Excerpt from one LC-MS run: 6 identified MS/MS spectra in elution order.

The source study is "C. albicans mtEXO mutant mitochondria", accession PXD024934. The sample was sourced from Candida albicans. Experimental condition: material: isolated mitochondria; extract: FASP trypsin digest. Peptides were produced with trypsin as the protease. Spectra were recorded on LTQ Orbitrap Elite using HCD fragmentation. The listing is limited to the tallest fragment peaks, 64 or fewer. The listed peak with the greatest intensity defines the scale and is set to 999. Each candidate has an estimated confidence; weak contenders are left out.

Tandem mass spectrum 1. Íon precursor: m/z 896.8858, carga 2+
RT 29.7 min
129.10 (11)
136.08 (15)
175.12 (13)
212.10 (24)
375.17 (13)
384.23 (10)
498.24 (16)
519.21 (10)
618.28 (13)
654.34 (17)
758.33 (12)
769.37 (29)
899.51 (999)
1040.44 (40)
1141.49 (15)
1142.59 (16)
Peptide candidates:
  YNPNYTPNSEDHEGR: 0.90
Peaks accounted for: 136.08 [immonium Y] | 175.12 [y1] | 375.17 [b3] | 498.24 [y4] | 758.33 [y13++] | 1040.44 [y9] | 1141.49 [y10]

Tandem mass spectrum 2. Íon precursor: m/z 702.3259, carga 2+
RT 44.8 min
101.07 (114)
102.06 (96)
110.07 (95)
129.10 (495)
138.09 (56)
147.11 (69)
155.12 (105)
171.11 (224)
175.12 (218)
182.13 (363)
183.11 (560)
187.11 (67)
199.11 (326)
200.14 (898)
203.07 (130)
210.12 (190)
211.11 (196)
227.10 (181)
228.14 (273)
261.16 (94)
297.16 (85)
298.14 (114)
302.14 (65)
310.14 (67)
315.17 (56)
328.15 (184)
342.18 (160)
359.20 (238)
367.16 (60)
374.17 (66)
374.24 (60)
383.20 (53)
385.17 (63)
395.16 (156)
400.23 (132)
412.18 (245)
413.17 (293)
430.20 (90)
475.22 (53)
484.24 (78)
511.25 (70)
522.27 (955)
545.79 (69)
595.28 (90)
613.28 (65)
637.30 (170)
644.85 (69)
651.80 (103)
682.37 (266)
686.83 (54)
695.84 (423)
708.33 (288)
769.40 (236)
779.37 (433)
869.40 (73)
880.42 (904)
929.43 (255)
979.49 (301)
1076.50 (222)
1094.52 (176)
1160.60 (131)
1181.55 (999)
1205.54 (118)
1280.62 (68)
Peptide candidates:
  TPEFC[Carbamidomethyl]SPNAPQR: 0.99
Peaks accounted for: 101.07 [immonium Q] | 102.06 [immonium E] | 171.11 [a2] | 175.12 [y1] | 199.11 [b2] | 310.14 [b3-H2O] | 328.15 [b3] | 383.20 [y3-NH3] | 400.23 [y3] | 475.22 [b4] | 651.80 [y11++] | 682.37 [y6] | 769.40 [y7] | 929.43 [y8] | 1076.50 [y9] | 1205.54 [y10]

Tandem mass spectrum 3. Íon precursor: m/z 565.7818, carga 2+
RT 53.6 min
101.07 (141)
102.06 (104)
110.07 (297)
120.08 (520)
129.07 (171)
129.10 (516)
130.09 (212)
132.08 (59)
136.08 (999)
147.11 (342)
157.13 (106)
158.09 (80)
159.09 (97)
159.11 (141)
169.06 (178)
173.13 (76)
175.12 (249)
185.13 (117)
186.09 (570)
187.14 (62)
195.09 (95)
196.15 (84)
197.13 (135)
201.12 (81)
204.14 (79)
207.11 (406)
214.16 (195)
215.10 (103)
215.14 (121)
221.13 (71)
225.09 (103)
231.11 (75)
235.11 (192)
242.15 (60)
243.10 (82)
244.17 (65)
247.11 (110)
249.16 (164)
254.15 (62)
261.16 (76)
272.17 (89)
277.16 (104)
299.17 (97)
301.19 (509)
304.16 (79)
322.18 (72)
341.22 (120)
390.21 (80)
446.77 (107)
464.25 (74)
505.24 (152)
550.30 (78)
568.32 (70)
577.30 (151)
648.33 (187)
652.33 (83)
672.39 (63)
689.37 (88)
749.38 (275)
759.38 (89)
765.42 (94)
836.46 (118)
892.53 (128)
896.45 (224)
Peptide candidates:
  AYFTASSVER: 0.99
Peaks accounted for: 102.06 [immonium E] | 120.08 [immonium F] | 136.08 [immonium Y] | 158.09 [y1-NH3] | 175.12 [y1] | 207.11 [a2] | 235.11 [b2] | 304.16 [y2] | 577.30 [y5] | 648.33 [y6] | 749.38 [y7] | 896.45 [y8]

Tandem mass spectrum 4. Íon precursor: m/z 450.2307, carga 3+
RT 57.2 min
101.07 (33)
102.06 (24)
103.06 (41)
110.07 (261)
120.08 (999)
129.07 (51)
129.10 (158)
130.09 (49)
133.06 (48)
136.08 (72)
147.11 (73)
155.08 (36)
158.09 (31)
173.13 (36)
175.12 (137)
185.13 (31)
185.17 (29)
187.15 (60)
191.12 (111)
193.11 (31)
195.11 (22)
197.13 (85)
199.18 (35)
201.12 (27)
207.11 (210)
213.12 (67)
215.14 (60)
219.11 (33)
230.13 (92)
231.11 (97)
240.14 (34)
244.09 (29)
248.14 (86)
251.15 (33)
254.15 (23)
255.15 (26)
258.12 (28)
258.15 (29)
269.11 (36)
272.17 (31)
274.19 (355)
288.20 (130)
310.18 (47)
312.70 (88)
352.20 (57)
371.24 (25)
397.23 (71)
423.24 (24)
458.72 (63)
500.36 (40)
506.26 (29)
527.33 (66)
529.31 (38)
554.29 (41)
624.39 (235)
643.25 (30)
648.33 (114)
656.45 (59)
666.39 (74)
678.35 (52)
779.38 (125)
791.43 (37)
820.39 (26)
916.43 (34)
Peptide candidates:
  FATLHMGTTDVR: 0.99
Peaks accounted for: 110.07 [immonium H] | 120.08 [immonium F] | 158.09 [y1-NH3] | 175.12 [y1] | 187.15 [TL-CO internal] | 191.12 [a2] | 195.11 [y3++] | 197.13 [TL-H2O internal] | 215.14 [TL internal] | 219.11 [b2] | 251.15 [LH internal] | 269.11 [HM internal] | 274.19 [y2] | 352.20 [TLH internal] | 423.24 [ATLH internal] | 458.72 [y8++] | 506.26 [y9-H2O++] | 648.33 [y6] | 779.38 [y7] | 916.43 [y8]

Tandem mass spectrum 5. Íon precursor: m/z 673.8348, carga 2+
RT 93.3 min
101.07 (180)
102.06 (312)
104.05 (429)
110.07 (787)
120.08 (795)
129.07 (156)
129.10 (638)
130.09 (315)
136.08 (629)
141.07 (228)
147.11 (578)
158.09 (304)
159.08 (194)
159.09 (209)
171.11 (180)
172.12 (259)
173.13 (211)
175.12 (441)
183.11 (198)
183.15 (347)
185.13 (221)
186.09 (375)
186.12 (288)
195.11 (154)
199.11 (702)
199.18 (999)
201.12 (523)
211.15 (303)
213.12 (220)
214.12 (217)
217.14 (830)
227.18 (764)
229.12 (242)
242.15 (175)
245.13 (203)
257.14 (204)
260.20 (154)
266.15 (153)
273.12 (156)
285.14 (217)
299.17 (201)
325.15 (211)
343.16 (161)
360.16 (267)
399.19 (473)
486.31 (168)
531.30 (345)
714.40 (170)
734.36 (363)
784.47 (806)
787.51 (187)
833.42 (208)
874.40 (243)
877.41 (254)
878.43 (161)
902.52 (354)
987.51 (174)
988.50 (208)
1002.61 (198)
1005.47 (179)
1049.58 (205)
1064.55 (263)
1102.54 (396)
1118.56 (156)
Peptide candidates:
  MIDLC[Carbamidomethyl]NNPLTR: 0.99
Peaks accounted for: 104.05 [immonium M] | 158.09 [y1-NH3] | 175.12 [y1] | 217.14 [a2] | 245.13 [b2] | 360.16 [b3] | 486.31 [y4] | 714.40 [y6] | 987.51 [y8] | 1102.54 [y9]

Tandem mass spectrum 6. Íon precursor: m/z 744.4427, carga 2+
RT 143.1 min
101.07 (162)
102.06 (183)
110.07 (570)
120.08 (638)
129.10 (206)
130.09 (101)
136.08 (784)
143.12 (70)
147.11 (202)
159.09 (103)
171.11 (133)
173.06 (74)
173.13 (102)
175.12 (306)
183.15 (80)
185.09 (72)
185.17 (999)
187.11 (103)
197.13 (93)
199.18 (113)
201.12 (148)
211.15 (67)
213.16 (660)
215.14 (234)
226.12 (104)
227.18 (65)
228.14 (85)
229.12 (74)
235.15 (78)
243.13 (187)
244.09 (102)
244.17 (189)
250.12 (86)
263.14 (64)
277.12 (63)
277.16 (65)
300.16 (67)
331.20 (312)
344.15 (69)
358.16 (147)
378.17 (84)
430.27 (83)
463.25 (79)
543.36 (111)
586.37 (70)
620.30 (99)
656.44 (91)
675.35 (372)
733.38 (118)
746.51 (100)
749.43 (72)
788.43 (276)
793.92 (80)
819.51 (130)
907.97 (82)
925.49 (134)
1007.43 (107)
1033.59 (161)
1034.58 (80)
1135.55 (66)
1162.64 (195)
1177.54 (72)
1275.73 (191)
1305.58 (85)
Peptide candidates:
  VIIEDVYLLVSPK: 0.99
Peaks accounted for: 102.06 [immonium E] | 129.10 [y1-H2O] | 130.09 [y1-NH3] | 136.08 [immonium Y] | 147.11 [y1] | 185.17 [a2] | 213.16 [b2] | 244.17 [y2] | 331.20 [y3] | 344.15 [EDV internal] | 358.16 [IED internal] | 378.17 [DVY internal] | 430.27 [y4] | 543.36 [y5] | 656.44 [y6] | 819.51 [y7] | 1033.59 [y9] | 1162.64 [y10] | 1275.73 [y11]